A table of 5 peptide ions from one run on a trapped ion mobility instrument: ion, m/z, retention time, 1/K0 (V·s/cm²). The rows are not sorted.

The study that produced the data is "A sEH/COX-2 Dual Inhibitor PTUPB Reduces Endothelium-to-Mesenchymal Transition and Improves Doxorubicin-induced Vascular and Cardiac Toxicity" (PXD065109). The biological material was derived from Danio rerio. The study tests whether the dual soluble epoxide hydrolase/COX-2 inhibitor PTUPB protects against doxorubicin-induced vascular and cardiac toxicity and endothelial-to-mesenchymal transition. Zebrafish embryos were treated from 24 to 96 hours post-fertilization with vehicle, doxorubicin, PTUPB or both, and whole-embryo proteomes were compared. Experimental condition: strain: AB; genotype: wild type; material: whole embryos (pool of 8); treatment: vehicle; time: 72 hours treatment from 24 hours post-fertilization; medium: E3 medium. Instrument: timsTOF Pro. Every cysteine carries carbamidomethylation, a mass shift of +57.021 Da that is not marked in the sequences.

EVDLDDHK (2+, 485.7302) RT 19.4 min; 1/K0 = 0.782
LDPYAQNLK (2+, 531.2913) RT 53.2 min; 1/K0 = 0.825
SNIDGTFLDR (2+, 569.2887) RT 62.9 min; 1/K0 = 0.859
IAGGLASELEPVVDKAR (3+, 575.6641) RT 67.6 min; 1/K0 = 0.833
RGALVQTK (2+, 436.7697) RT 17.3 min; 1/K0 = 0.746